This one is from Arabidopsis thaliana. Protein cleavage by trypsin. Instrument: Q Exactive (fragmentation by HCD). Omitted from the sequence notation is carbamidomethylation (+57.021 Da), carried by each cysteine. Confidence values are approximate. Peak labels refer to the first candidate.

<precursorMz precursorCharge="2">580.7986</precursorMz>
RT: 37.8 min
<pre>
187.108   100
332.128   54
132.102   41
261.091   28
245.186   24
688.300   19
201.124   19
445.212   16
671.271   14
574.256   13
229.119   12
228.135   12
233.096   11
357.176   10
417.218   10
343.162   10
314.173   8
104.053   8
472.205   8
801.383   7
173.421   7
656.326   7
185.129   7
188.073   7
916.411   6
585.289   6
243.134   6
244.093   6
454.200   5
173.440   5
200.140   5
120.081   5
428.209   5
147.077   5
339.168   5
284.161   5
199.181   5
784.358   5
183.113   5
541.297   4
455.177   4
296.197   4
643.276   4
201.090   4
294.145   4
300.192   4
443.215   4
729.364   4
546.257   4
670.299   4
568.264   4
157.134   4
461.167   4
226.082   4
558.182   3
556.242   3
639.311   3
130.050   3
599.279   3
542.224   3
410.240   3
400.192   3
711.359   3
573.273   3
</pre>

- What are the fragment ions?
  132.102  y1+ +I
245.186  y2+ +L
261.091  b2+ +ME
332.128  b3+ +A
445.212  b4+ +L
574.256  b5+ +E
688.300  b6+ +N
801.383  b7+ +L
916.411  b8+ +D
556.242  b5-H2O+
671.271  b6-NH3+
784.358  b7-NH3+
233.096  a2+
417.218  a4+
546.257  a5+
157.134  int(AL-CO)
185.129  int(AL)
200.140  int(NL-CO)
201.124  int(LD-CO)
226.082  int(EN-H2O)
228.135  int(NL)
229.119  int(LD)
243.134  int(LE)
244.093  int(EN)
314.173  int(EAL)
339.168  int(LEN-H2O)
343.162  int(NLD)
357.176  int(LEN)
443.215  int(EALE)
472.205  int(ENLD)
104.053  imm M

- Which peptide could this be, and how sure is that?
  MEALENLDLI [0.99]